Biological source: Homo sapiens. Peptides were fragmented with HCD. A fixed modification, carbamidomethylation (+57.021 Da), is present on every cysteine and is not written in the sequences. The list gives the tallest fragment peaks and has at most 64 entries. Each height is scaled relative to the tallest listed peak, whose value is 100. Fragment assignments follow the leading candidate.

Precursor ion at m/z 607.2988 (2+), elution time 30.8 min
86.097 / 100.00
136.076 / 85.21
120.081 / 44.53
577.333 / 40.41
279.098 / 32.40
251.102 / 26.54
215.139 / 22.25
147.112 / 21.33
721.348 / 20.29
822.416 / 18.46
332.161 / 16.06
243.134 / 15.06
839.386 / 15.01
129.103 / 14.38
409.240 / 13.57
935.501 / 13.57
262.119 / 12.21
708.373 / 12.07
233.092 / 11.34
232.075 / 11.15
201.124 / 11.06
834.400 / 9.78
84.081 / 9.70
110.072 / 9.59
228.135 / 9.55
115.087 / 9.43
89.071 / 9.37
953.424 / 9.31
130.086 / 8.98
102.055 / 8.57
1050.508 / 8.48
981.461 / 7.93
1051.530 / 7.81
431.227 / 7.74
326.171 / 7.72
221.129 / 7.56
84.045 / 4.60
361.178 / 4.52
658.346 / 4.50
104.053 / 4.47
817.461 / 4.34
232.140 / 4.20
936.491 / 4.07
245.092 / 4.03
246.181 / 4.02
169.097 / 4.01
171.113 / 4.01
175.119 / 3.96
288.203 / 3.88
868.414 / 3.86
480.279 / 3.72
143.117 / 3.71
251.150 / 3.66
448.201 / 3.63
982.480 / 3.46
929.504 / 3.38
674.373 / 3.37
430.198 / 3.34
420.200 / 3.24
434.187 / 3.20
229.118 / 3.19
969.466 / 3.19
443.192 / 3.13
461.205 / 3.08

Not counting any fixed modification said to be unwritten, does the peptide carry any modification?
No.

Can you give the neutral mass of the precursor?
Evaluating 2 × (m/z − 1.00728) gives 1212.583 Da.

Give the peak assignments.
y1 = 147.112; y2 = 246.181; y3 = 409.240; y4 = 480.279; y5 = 577.333; y6 = 708.373; y7 = 822.416; y8 = 935.501; b2 = 279.098; y1-H2O = 129.103; y1-NH3 = 130.086; a2 = 251.102; internal PA = 169.097; internal DL-CO = 201.124; internal LN = 228.135; internal DL = 229.118; internal PAY = 332.161; internal PAYV = 431.227; immonium K-NH3 = 84.081; immonium L/I = 86.097; immonium M = 104.053; immonium Y = 136.076

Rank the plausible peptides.
YDLNMPAYVK
Match confidence: confident, 99%

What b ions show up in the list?
b2.